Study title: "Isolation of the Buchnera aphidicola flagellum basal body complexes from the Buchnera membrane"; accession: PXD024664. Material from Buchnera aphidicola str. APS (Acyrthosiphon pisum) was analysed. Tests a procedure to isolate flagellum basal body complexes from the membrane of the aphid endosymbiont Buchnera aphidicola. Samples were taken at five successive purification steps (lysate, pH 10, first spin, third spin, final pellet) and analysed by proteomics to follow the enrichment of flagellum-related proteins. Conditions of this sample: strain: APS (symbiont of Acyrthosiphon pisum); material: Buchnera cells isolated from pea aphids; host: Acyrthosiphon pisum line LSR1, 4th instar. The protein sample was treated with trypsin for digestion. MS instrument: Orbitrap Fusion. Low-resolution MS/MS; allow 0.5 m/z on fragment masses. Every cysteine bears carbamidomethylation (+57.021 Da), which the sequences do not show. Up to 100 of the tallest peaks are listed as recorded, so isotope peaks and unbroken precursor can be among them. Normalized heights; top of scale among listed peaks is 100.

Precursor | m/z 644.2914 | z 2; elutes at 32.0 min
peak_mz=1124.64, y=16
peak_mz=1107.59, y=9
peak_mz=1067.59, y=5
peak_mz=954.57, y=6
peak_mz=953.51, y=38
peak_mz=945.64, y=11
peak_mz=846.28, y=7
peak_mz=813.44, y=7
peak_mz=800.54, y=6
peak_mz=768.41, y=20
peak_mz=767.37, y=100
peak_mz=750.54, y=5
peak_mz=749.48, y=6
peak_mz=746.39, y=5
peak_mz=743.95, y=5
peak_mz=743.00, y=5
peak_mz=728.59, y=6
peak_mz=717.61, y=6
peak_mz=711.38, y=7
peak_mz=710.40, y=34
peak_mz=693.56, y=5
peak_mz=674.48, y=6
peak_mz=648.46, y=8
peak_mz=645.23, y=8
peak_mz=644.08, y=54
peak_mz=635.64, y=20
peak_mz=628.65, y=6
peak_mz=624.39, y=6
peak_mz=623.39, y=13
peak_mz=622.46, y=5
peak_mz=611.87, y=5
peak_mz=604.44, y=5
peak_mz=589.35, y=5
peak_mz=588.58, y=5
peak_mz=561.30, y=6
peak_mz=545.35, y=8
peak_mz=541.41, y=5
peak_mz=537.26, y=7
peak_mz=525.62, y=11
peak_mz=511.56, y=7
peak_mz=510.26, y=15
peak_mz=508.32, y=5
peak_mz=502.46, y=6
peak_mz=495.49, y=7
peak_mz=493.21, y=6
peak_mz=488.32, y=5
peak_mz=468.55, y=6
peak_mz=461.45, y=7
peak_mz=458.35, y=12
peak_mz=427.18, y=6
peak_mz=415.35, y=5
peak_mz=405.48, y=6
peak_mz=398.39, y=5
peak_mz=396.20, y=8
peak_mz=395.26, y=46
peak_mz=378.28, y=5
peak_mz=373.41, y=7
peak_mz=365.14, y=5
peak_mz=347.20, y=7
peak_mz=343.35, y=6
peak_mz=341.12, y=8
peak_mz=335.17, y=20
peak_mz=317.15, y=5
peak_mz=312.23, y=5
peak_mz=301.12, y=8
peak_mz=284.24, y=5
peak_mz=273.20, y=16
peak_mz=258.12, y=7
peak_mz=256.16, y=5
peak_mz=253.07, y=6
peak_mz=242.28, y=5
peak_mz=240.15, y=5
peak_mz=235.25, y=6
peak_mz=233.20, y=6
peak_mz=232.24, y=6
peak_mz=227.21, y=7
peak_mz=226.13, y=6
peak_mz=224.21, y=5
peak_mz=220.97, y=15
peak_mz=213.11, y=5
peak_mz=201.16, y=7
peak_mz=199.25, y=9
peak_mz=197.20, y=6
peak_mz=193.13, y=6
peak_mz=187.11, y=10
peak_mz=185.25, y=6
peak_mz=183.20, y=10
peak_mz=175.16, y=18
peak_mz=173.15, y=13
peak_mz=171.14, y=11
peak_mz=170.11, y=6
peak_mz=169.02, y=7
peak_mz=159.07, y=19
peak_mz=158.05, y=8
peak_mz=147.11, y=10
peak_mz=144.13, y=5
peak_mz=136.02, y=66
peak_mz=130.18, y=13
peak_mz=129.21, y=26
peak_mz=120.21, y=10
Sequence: YGNWGSIDYGR
Reliability: 99%
Could also be: n/a
Mods: none; Chemical formula: C58H78N16O18; Theoretical neutral mass: 1286.5680 Da; Precursor mass error: +0.2 ppm; Matched intensity: 40%; Cleavages seen: 10 of 10; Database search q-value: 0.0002; Protein match: Porin-like protein BU359 (BU359, P57440); Neutral mass: 1286.568 Da; Residues the ladder does not order: none
Labelled peaks:
ion	m/z
immonium W	159.07
y1	175.16
a2	193.13
y2	232.24
b3-H2O	317.15
b3	335.17
y3-NH3	378.28
y3	395.26
y3 13C	396.20
y4	510.26
b5-NH3	561.30
y5	623.39
y5 13C	624.39
parent-H2O++	635.64
y6	710.40
y6 13C	711.38
y7-H2O	749.48
y7	767.37
y7 13C	768.41
y8	953.51
y8 13C	954.57
y9	1067.59
y10-NH3	1107.59
y10	1124.64